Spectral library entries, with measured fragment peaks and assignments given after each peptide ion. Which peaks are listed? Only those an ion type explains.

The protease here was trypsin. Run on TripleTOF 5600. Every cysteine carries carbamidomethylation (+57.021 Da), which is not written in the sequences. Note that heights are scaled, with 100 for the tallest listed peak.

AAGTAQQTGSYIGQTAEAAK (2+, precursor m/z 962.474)
129.102 4 y1-H2O
218.151 6 y2
257.125 4 int(QQ)
289.191 10 y3
301.153 14 b4
354.182 8 b5-H2O
400.218 6 y4-H2O
418.232 12 y4
489.265 18 y5
500.245 13 b6
590.321 11 y6
610.291 12 b7-H2O
611.276 8 b7-NH3
628.302 18 b7
711.338 14 b8-H2O
718.364 10 y7
729.359 16 b8
767.878 6 y15-H2O(2+)
768.353 6 b9-H2O
775.395 63 y8
786.375 12 b9
888.472 53 y9
891.436 8 y18(2+)
1036.465 22 b11
1051.529 43 y10
1131.541 8 b12-H2O
1138.587 20 y11
1149.548 30 b12
1195.602 72 y12
1278.630 6 y13-H2O
1296.650 100 y13
1317.598 4 b14-NH3
1406.678 4 y14-H2O
1407.680 22 y14-NH3
1424.708 49 y14
1488.697 4 b16-H2O
1535.736 10 y15-NH3
1552.774 31 y15
1623.792 8 y16
1706.858 6 y17-H2O
1777.848 6 b19
Est. probability: 99%

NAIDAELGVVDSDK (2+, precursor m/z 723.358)
129.102 6 y1-H2O
147.112 8 y1
158.091 15 a2
186.087 18 b2
229.117 11 int(ID)
282.141 6 b3-NH3
299.171 35 b3
349.177 14 y3
414.201 8 b4
446.194 8 y4-H2O
464.196 21 y4
485.231 6 b5
563.262 17 y5
630.822 8 y12(2+)
662.334 10 y6
714.365 8 prec-H2O(2+)
719.357 63 y7
727.367 7 b7
832.443 35 y8
883.462 7 b9
961.486 17 y9
982.510 6 b10
1032.519 38 y10
1147.548 100 y11
1260.635 43 y12
1299.613 3 b13
Est. probability: 99%

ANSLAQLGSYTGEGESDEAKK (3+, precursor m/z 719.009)
186.090 22 b2
202.083 22 int(NS)
255.111 33 b3-H2O
256.094 15 b3-NH3
273.116 44 b3
275.207 25 y2
313.189 11 int(LAQ)
368.195 18 b4-H2O
369.178 22 b4-NH3
386.198 11 b4
400.217 14 int(SLAQ)
440.214 11 b5-NH3
677.339 22 y6
698.380 11 b7
713.013 29 prec-H2O(3+)
713.338 18 prec-NH3(3+)
729.324 25 y14(2+)
785.865 15 y15(2+)
849.899 40 y16(2+)
863.426 29 y8
941.959 15 y18(2+)
974.460 15 y9-H2O
992.445 18 y9
1049.455 40 y10
1150.526 22 y11
1400.641 18 y13
1439.653 7 y14-H2O
1440.619 7 y14-NH3
1457.644 36 y14
1552.734 7 y15-H2O
1570.698 25 y15
1681.738 18 y16-NH3
1769.819 55 y17
1969.948 51 y19
2155.021 100 prec
Est. probability: 98%